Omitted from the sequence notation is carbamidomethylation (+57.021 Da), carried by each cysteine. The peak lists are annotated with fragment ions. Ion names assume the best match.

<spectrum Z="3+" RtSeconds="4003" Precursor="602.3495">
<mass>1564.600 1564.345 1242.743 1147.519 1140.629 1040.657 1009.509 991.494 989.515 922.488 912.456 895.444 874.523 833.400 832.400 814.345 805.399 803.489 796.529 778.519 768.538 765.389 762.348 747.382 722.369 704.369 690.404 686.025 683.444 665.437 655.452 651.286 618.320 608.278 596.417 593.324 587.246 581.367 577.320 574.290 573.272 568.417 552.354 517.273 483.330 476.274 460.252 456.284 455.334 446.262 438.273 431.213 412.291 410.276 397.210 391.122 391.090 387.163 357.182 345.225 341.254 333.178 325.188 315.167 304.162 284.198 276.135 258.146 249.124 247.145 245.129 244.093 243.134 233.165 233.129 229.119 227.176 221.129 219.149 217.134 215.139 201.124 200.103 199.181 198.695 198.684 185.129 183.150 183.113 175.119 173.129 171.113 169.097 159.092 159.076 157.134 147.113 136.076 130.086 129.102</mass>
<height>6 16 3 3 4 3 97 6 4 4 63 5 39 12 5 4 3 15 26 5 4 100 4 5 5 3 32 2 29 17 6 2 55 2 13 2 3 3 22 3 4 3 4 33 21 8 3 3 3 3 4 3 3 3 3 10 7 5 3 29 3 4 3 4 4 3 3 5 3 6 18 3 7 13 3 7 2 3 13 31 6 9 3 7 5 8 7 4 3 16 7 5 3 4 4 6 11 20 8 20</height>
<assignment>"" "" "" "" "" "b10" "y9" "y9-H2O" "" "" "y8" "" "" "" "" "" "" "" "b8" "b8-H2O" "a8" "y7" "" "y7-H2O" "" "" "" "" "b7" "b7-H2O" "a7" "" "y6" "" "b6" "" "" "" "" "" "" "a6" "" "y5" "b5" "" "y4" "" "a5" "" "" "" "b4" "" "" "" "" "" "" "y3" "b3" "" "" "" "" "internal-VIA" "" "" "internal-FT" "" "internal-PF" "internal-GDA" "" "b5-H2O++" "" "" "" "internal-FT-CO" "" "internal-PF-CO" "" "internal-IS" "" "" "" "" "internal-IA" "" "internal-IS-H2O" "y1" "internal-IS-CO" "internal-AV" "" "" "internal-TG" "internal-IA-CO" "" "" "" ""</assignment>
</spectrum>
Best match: KVIAAISLPFFTGDAVR (secure)
Calculated monoisotopic mass: 1804.0247 Da
Explained intensity: 61%
Backbone bonds with an ion: 13 of 16
Stretches of unproven order: K1-I3, A15-V16

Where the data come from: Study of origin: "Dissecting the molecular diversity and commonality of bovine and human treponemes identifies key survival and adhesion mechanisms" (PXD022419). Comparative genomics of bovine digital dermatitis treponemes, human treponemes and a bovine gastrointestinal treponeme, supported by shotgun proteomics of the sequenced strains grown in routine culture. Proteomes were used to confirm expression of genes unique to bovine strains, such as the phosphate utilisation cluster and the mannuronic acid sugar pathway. Digestion: trypsin. The data come from Q Exactive.